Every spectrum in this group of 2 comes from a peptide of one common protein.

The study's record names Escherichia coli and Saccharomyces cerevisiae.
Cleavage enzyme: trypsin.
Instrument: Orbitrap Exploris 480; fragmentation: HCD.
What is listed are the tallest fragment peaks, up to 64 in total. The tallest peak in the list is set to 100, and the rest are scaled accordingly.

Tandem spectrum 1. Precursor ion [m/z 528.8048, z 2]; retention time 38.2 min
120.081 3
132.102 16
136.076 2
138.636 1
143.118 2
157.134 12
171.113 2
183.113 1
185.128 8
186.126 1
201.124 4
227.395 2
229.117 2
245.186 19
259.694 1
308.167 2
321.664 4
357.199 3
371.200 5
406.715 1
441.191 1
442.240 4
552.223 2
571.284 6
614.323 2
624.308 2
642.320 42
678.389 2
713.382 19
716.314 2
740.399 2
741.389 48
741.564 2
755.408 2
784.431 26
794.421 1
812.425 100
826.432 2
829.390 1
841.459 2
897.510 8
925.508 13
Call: LRGDEAVALL
Confidence: 0.99
Ion assignments: 132.10 (y1+), 245.19 (y2+), 442.24 (b4+), 571.28 (b5+), 642.32 (b6+), 321.66 (b6++), 741.39 (b7+), 371.20 (b7++), 812.43 (b8+), 406.72 (b8++), 925.51 (b9+), 624.31 (b6-H2O+), 794.42 (b8-H2O+), 614.32 (a6+), 784.43 (a8+), 897.51 (a9+), 143.12 (AV-CO internal), 157.13 (AL-CO internal), 171.11 (AV internal), 185.13 (AL internal)

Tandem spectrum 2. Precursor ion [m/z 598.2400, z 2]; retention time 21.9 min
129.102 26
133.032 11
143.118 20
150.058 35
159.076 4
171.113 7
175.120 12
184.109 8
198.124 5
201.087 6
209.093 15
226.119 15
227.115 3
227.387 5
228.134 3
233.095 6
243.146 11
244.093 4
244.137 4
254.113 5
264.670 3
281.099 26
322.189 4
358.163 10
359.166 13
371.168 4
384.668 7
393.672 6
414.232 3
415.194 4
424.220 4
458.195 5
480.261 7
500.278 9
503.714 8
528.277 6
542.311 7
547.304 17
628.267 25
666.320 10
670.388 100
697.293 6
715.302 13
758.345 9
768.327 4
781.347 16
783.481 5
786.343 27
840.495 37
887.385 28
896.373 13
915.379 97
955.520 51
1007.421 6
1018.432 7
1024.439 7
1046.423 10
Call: SRDPGDSAEMM
Confidence: 0.99
Ion assignments: 150.06 (y1+), 281.10 (y2+), 244.14 (b2+), 359.17 (b3+), 628.27 (b6+), 715.30 (b7+), 786.34 (b8+), 393.67 (b8++), 915.38 (b9+), 458.20 (b9++), 1046.42 (b10+), 227.12 (b2-NH3+), 697.29 (b7-H2O+), 768.33 (b8-H2O+), 384.67 (b8-H2O++), 758.35 (a8+), 887.39 (a9+), 1018.43 (a10+)

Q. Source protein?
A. 23S rRNA (guanine(745)-N(1))-methyltransferase (rlmA, P36999, Escherichia coli).

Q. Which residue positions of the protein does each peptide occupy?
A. SRDPGDSAEMM (45-55), LRGDEAVALL (222-231).

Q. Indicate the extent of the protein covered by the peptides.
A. Covered residues: 21/269 (8%).